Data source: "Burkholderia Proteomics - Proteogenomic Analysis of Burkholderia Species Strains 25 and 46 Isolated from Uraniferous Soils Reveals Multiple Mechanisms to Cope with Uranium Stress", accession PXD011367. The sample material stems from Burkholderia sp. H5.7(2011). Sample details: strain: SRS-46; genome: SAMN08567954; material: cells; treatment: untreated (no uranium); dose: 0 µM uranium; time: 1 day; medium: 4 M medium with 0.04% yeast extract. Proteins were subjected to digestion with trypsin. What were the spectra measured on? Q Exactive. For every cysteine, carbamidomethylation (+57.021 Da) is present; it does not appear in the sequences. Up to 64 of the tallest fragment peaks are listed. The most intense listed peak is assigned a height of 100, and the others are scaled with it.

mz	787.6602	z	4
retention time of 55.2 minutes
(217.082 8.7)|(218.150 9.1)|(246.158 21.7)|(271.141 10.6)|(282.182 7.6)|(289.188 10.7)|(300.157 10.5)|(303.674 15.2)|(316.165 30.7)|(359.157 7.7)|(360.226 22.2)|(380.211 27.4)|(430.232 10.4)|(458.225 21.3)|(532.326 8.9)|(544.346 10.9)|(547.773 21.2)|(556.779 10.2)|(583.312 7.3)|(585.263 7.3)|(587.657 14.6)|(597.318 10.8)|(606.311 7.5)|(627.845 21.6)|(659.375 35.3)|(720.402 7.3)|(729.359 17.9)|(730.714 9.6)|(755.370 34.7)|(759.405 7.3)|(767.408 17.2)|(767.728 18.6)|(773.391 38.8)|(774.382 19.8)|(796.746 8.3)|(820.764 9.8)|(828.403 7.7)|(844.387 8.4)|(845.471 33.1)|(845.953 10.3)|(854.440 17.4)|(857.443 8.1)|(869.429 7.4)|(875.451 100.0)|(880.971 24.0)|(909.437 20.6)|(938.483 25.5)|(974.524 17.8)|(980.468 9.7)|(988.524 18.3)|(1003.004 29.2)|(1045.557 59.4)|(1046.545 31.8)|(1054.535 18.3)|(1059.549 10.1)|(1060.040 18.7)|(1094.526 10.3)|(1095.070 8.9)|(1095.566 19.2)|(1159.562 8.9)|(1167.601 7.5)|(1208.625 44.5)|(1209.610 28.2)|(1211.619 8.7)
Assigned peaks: y2 +AK = 218.150; y3 +A = 289.188; y4 +A = 360.226; y6 +AI = 544.346; y7 +D = 659.375; y9 +SE = 875.451; y10 +I = 988.524; y11 +G = 1045.557; y12 +Y = 1208.625; y17 2+ = 845.471; b3 +AVE = 300.157; b5 +GT = 458.225; b8 +PFA = 773.391; y9-H2O = 857.443; b8-H2O = 755.370; a5 = 430.232; int APL = 282.182; int PFA = 316.165
Best match: AVEGTPFAPLAEQM[Oxidation]TGPLIYGISEDAIAAAK [90%]
Modifications: oxidation on M14
Formula: C141H223N33O46S
Calculated mass: 3146.5846 Da
Mass error: +8.6 ppm
Share of listed intensity explained: 43%
Measured neutral mass: 3146.612 Da
Residues whose order the peaks leave open: A1-E3, G4-T5, P6-A8, P9-M14, T15-I19, S23-E24, A26-I27, A30-K31